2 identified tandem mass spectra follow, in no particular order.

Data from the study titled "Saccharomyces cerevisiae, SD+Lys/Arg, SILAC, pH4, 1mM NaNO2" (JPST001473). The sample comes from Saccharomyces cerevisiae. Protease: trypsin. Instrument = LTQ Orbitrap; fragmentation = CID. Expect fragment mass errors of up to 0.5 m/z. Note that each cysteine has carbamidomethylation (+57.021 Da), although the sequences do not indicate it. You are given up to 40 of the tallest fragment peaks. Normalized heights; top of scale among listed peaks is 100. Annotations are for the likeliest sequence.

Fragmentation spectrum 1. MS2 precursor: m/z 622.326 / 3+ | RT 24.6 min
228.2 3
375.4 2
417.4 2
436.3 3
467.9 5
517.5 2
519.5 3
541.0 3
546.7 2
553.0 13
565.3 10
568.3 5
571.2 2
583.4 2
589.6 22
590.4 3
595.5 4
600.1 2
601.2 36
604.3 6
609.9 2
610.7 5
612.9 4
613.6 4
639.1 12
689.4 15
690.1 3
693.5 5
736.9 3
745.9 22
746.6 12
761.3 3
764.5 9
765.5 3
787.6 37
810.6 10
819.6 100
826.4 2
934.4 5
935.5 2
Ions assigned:
436.3: y3 +TCR
565.3: y4 +E
693.5: y5 +K
764.5: y6 +A
467.9: y8(2+) +GI
553.0: y10(2+) +AV
610.7: y11(2+) +D
639.1: y12(2+) +G
689.4: y13(2+) +T
745.9: y14(2+) +L
819.6: y15(2+) +M(+15.99)
228.2: b2 +VK
375.4: b3 +M(+15.99)
810.6: y15-H2O(2+)
589.6: b5 or y16(3+)
765.5: y6 13C
Best match: VKM(+15.99)LTGDAVGIAKETCR
Posterior probability: 0.99
Monoisotopic mass: 1863.9547 Da

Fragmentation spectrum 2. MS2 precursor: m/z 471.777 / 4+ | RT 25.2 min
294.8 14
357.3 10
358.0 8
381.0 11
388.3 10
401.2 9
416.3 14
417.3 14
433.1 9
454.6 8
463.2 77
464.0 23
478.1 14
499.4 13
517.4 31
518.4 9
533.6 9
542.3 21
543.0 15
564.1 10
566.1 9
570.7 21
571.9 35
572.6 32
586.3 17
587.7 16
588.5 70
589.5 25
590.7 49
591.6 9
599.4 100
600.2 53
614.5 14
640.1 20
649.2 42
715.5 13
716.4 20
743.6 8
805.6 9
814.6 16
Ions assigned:
388.3: y3 +LKK
517.4: y4 +E
588.5: y5 +A
294.8: y5(2+)
570.7: y10(2+)
614.5: y11(2+) +S
478.1: b9(2+)
542.3: b10(2+) +E
599.4: b11(2+) +N
649.2: b12(2+) +V
805.6: b15(2+) +AEL
499.4: y4-H2O
518.4: y4 13C
589.5: y5 13C
Best match: AVKKTESPLENVAELKK
Posterior probability: 0.95
Monoisotopic mass: 1883.0728 Da